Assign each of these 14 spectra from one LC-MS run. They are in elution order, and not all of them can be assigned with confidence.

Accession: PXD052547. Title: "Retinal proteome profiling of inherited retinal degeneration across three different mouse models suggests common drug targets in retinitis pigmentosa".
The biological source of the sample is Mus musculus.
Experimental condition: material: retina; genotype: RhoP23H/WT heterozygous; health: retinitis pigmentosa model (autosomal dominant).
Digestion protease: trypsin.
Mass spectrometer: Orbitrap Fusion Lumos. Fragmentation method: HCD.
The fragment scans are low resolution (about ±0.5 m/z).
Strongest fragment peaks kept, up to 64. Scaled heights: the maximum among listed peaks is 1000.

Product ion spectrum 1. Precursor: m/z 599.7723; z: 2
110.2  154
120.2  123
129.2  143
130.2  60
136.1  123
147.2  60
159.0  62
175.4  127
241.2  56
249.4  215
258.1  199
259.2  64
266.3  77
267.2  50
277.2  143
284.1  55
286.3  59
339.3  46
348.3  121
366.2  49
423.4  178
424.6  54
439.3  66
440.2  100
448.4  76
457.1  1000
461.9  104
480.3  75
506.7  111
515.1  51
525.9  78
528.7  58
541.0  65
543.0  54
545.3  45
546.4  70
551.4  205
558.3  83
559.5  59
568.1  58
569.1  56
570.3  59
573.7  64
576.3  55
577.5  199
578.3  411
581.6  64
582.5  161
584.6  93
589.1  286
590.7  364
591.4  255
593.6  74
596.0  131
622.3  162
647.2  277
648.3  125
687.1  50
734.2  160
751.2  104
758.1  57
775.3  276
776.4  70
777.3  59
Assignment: FEK[Carbamyl]EAAEM[Oxidation]GK
Est. probability: 90%
Peak labels: 129.2 (y1-H2O); 147.2 (y1); 249.4 (a2); 277.2 (b2); 448.4 (b3); 461.9 (y8²⁺); 480.3 (y4); 551.4 (y5); 577.5 (b4); 590.7 (precursor-H2O²⁺); 622.3 (y6); 751.2 (y7)

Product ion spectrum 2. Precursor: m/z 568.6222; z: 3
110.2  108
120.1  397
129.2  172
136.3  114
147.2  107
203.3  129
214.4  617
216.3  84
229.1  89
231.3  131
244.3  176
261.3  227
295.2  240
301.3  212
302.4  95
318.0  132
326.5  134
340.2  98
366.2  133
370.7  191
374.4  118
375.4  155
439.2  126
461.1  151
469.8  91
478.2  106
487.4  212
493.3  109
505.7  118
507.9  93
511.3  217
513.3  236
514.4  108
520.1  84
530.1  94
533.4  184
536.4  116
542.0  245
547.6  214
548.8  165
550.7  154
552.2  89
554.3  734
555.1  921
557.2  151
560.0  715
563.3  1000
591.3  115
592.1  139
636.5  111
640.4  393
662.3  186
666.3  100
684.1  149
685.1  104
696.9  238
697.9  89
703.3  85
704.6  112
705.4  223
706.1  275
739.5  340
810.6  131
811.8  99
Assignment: FM[Oxidation]GK[Carbamyl]GVSQAVEHINK
Est. probability: 90%
Peak labels: 110.2 (H immonium); 120.1 (F immonium); 147.2 (y1); 261.3 (y2); 295.2 (b2); 340.2 (b6²⁺); 374.4 (y3); 469.8 (y8²⁺); 493.3 (y4-H2O); 511.3 (y4); 513.3 (y9²⁺); 640.4 (y5); 705.4 (y13²⁺); 739.5 (y6); 810.6 (y7)

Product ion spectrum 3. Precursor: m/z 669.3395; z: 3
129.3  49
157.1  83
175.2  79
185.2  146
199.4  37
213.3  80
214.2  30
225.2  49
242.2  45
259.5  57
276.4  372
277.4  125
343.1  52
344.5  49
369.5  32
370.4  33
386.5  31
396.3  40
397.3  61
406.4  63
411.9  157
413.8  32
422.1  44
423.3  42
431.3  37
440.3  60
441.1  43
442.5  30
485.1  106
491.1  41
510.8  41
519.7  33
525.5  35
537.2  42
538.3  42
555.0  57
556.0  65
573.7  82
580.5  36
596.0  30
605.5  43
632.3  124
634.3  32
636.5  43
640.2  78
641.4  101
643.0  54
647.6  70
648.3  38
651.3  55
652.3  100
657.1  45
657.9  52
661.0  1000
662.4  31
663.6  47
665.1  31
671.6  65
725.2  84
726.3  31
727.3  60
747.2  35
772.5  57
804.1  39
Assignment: no confident match

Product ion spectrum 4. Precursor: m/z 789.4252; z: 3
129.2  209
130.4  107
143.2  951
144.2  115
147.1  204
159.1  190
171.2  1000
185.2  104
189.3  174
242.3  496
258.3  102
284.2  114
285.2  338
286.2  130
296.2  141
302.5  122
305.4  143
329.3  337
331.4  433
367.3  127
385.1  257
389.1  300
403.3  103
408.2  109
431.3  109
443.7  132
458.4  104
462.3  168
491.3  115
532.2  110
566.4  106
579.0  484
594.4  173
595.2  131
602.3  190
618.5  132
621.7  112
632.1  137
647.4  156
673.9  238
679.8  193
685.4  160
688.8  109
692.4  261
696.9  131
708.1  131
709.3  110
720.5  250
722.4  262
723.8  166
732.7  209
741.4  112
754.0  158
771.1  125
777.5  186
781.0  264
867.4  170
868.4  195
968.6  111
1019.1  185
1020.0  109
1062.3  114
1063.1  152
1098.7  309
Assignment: GIASTSDPPTANIKPTPVVSTPSK selected as M+1
Est. probability: 85%
Organism: Mus musculus
Peak labels: 129.2 (y1-H2O); 143.2 (a2); 147.1 (y1); 171.2 (b2); 242.3 (b3); 329.3 (b4); 331.4 (y3); 458.4 (y9²⁺); 579.0 (y17³⁺); 618.5 (y6); 968.6 (y19²⁺); 1019.1 (y20²⁺)

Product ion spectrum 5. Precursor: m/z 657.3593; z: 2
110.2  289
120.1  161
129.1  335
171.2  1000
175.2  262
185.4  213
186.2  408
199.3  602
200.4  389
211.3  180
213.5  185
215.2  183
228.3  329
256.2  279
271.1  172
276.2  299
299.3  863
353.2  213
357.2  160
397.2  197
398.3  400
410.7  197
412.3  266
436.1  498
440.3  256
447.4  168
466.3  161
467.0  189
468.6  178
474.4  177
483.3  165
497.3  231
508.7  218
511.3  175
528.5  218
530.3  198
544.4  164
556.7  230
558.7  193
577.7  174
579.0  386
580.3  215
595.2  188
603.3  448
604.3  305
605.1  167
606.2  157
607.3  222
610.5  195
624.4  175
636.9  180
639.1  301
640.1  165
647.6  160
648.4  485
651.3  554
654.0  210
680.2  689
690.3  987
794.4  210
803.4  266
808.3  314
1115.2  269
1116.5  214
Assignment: ANLVLLSGANEGR
Est. probability: 80%
Peak labels: 175.2 (y1); 186.2 (b2); 299.3 (b3); 398.3 (b4); 483.3 (a5); 511.3 (b5); 603.3 (y6); 624.4 (b6); 648.4 (precursor-H2O²⁺); 690.3 (y7); 803.4 (y8)

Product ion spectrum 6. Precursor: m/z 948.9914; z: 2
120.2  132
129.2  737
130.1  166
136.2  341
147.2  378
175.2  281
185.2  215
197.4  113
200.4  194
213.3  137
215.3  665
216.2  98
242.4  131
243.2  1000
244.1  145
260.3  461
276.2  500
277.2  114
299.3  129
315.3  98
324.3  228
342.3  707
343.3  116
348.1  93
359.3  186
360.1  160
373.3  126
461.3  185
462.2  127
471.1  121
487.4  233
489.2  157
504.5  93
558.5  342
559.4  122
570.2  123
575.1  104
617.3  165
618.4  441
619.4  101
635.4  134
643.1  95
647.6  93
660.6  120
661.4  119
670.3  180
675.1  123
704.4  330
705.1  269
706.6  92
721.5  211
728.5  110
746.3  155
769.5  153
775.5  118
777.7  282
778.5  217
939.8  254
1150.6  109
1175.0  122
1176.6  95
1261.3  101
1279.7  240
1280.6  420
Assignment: ELVFKEDGQEYAQVIK selected as M+1
Est. probability: 90%
Peak labels: 120.2 (F immonium); 129.2 (y1-H2O); 136.2 (Y immonium); 147.2 (y1); 215.3 (a2); 243.2 (b2); 260.3 (y2); 324.3 (b3-H2O); 342.3 (b3); 359.3 (y3); 461.3 (a4); 487.4 (y4); 489.2 (b4); 558.5 (y5); 559.4 (y5 isotope); 617.3 (b5); 704.4 (y12²⁺); 721.5 (y6); 728.5 (b6-H2O); 939.8 (precursor-H2O²⁺); 1150.6 (y10); 1279.7 (y11)

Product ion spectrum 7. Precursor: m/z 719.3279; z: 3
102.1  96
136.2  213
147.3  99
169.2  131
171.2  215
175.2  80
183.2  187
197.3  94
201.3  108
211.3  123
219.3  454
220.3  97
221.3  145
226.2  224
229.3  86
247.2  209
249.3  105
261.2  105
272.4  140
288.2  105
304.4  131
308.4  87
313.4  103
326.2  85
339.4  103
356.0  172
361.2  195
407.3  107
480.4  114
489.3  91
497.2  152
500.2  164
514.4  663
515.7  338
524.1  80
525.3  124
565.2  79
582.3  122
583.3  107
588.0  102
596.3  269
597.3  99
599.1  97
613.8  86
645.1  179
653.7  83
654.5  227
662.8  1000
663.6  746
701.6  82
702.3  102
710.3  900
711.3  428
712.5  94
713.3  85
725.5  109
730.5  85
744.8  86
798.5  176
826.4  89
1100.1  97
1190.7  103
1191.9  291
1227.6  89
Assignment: unidentified

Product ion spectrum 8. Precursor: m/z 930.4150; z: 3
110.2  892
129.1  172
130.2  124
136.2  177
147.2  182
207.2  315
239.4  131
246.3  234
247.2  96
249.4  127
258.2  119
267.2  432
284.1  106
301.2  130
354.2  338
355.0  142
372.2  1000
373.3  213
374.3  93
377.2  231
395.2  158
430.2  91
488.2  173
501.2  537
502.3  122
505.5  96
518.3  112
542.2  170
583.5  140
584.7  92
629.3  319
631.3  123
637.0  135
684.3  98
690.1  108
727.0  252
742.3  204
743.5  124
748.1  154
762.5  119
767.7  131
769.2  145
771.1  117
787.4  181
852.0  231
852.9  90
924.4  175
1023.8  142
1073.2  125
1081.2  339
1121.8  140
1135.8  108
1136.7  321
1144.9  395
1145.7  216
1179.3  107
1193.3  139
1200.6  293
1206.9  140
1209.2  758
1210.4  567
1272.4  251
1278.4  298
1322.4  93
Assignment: not identified

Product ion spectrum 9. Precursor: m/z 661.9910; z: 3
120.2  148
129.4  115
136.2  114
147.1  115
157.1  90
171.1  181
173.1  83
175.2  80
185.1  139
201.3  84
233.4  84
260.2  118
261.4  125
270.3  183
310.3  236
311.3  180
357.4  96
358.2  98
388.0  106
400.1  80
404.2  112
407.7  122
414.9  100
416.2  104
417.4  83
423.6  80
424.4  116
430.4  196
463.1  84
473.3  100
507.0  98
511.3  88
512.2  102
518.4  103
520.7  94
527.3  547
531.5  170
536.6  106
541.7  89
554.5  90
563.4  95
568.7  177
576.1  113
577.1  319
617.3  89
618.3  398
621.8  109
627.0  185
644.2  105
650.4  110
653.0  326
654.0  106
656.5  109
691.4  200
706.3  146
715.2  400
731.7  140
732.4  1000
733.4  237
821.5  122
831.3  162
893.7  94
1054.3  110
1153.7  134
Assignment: GYGHYFDLSLVNSNLER
Est. probability: 90%
Peak labels: 120.2 (F immonium); 136.2 (Y immonium); 157.1 (y1-H2O); 175.2 (y1); 260.2 (b3-H2O); 520.7 (b9²⁺); 531.5 (y4); 577.1 (b10²⁺); 618.3 (y5); 627.0 (b11²⁺); 732.4 (y6); 733.4 (y6 isotope); 831.3 (y7); 1153.7 (b10)

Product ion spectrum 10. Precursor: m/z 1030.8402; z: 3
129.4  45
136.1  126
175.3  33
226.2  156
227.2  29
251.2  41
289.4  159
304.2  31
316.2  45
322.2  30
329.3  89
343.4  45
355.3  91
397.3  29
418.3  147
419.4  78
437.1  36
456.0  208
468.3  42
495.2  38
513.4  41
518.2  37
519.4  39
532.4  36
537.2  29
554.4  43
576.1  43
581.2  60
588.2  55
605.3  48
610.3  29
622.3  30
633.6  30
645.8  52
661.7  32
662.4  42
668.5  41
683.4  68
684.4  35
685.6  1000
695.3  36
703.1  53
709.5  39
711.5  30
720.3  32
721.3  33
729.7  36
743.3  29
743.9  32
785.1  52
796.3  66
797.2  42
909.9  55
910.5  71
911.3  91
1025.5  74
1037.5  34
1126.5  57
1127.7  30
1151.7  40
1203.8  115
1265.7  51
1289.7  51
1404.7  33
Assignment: KAEPQELLQLDGYTVDYTDPQPGLEGGR selected as M+1
Est. probability: 90%
Organism: Mus musculus
Peak labels: 136.1 (Y immonium); 175.3 (y1); 289.4 (y3); 329.3 (b3); 343.4 (y7²⁺); 418.3 (y4); 519.4 (b9²⁺); 554.4 (b5); 588.2 (y6); 683.4 (b6); 684.4 (b6 isotope); 685.6 (y7); 910.5 (y9); 1025.5 (y10); 1037.5 (b9); 1126.5 (y11); 1265.7 (b11); 1289.7 (y12); 1404.7 (y13)

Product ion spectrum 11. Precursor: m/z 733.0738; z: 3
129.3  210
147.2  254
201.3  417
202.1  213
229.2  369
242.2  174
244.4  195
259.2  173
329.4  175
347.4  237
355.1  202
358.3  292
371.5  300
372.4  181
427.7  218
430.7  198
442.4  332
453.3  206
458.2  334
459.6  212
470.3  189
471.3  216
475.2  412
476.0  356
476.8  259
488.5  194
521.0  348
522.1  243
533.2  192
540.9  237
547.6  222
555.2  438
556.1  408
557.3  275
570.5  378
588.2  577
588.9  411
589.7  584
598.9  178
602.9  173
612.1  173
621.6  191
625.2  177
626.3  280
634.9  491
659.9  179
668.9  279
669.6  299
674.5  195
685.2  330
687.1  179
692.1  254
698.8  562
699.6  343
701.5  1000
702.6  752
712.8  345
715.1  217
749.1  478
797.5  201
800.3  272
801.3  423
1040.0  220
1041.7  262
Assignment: KLEALLQ[Deamidated]GGEVEEVILQAEK
Est. probability: 55%
Competing matches: KLEALLQGGEVEEVILQAEK selected as M+1 (30%)
Either deamidation, or the instrument picked a heavier isotope.
Organism: Mus musculus
Peak labels under the best match: 147.2 (y1); 242.2 (b2); 259.2 (y2-NH3); 347.4 (y3); 427.7 (b8²⁺); 442.4 (b4); 475.2 (y4); 521.0 (b10²⁺); 555.2 (b5); 570.5 (b11²⁺); 588.2 (y5); 634.9 (b12²⁺); 701.5 (y6); 749.1 (b14²⁺); 797.5 (b7); 800.3 (y7)

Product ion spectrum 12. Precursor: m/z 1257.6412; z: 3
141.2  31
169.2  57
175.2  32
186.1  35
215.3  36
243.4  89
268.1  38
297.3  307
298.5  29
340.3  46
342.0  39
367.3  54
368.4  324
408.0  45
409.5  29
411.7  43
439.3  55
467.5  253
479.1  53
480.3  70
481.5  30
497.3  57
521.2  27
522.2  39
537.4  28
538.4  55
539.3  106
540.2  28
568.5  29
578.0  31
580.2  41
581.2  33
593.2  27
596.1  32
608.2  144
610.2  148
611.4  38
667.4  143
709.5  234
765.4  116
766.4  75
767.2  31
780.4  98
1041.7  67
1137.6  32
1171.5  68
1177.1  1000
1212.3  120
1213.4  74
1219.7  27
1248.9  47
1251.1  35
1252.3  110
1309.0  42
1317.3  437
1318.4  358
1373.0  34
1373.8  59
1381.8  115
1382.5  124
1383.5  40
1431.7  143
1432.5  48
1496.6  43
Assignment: IEPAQAVAEVEPLPEDYYTRPVN[Deamidated]LTEVTTLQQR
Est. probability: 15%
Competing matches: IEPAQAVAEVEPLPEDYYTRPVNLTEVTTLQQR selected as M+1 (10%); IEPAQAVAEVEPLPEDYYTRPVNLTEVTTLQQ[Deamidated]R (5%); IEPAQAVAEVEPLPEDYYTRPVNLTEVTTLQ[Deamidated]QR (5%)
Peak labels under the best match: 175.2 (y1); 215.3 (a2); 243.4 (b2); 340.3 (b3); 521.2 (b5-H2O); 522.2 (b5-NH3); 538.4 (y9²⁺); 539.3 (b5); 540.2 (b5 isotope); 610.2 (b6); 709.5 (b7); 780.4 (b8); 1137.6 (b11); 1177.1 (y31³⁺); 1212.3 (y20²⁺); 1317.3 (y22²⁺); 1382.5 (y23²⁺); 1431.7 (y24²⁺); 1496.6 (y25²⁺)

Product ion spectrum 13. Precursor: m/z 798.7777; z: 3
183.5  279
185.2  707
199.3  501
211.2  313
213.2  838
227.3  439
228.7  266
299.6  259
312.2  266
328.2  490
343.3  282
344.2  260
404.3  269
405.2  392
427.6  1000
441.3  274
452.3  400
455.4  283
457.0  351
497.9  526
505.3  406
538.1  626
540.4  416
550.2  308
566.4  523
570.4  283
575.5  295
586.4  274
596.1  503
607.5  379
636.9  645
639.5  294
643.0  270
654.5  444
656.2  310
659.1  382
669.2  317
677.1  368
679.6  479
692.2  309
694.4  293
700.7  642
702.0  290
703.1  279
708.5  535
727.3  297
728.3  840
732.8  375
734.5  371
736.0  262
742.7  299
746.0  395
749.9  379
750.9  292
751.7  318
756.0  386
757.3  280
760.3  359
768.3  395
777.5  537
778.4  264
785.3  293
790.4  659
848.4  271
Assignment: VLVDINNPEPLIQTAK[Carbamyl]TTLGSK
Est. probability: 85%
Competing matches: VLVDINNPEPLIQTAKTTLGSK[Carbamyl] (5%)
The doubt is over which residue is modified.
Organism: Mus musculus
Peak labels under the best match: 185.2 (a2); 213.2 (b2); 312.2 (b3); 404.3 (y4); 505.3 (y5); 540.4 (b5); 596.1 (y11²⁺); 654.5 (b6); 777.5 (y7); 778.4 (y7 isotope)

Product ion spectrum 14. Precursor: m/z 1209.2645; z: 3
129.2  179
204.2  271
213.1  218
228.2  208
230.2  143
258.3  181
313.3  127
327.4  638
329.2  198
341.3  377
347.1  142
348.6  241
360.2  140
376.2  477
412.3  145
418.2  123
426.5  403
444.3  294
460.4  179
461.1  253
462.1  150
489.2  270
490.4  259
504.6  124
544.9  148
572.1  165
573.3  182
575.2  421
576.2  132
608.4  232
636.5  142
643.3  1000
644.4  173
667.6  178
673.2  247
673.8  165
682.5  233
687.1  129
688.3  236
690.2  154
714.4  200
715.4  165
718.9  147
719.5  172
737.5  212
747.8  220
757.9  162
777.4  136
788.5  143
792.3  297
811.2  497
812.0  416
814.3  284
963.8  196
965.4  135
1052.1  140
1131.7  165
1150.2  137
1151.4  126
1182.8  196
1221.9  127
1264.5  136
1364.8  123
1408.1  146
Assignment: KLGDNTYPFLLTFPDYLPC[Carbamidomethyl]SVMLQ[Deamidated]PAPQDVGK
Est. probability: 45%
Competing matches: KLGDN[Deamidated]TYPFLLTFPDYLPC[Carbamidomethyl]SVMLQPAPQDVGK (15%); KLGDNTYPFLLTFPDYLPC[Carbamidomethyl]SVMLQPAPQDVGK selected as M+1 (10%)
Peak labels under the best match: 129.2 (y1-H2O); 204.2 (y2); 418.2 (y4); 575.2 (b10²⁺); 643.3 (y6); 644.4 (y6 isotope); 682.5 (b12²⁺); 714.4 (y7); 792.3 (b7); 811.2 (y8); 1182.8 (y21²⁺); 1221.9 (b21²⁺); 1408.1 (b24²⁺)